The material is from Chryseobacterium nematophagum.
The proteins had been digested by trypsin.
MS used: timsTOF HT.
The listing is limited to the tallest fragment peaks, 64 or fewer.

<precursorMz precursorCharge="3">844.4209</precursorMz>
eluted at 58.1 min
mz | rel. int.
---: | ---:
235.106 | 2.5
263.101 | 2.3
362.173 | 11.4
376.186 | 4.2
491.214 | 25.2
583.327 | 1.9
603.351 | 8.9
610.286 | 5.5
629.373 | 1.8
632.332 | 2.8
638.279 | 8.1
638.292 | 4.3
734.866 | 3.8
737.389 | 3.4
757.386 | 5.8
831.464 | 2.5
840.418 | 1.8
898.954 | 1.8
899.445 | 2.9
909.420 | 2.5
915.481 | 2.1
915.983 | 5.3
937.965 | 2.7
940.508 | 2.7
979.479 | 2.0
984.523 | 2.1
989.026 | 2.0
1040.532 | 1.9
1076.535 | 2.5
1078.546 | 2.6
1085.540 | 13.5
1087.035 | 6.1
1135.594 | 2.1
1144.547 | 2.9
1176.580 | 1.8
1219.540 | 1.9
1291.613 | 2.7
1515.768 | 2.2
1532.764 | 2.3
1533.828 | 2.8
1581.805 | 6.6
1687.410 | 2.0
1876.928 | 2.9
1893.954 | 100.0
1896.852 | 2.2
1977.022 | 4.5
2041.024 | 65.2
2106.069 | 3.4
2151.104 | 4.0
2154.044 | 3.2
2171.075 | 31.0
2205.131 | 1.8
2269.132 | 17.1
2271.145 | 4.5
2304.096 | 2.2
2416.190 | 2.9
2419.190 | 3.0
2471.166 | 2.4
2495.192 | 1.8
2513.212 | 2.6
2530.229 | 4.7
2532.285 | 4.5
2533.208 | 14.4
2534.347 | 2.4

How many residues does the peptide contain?
Residue count: 21.

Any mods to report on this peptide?
Reportable modification: yes; oxidation on M18.

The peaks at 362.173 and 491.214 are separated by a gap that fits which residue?
The separation is 129.041, consistent with glutamate (E) at residue mass 129.043.

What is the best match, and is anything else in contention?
{"DFVEFPSQINEHWALDPM[+15.9949]VLK": "near certain, 99%"}

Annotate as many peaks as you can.
603.35 → y5
831.46 → y7
734.87 → y12++
1581.81 → y13
898.95 → y15++
1893.95 → y16
2041.02 → y17
1085.54 → y18++
2269.13 → y19
2416.19 → y20
263.10 → b2
362.17 → b3
491.21 → b4
638.28 → b5
1876.93 → y16-NH3
1977.02 → y17-CH4SO
2106.07 → y18-CH4SO
1076.54 → y18-H2O++
2205.13 → y19-CH4SO
235.11 → a2
610.29 → a5
376.19 → FVE internal

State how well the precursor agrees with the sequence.
The error is +8.1 ppm, given a calculated m/z of 844.4140.

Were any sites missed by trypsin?
Missed sites: 0.

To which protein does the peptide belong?
Dipeptidyl carboxypeptidase (D1632_05040, A0A3M7LCQ5), residues 527 to 547.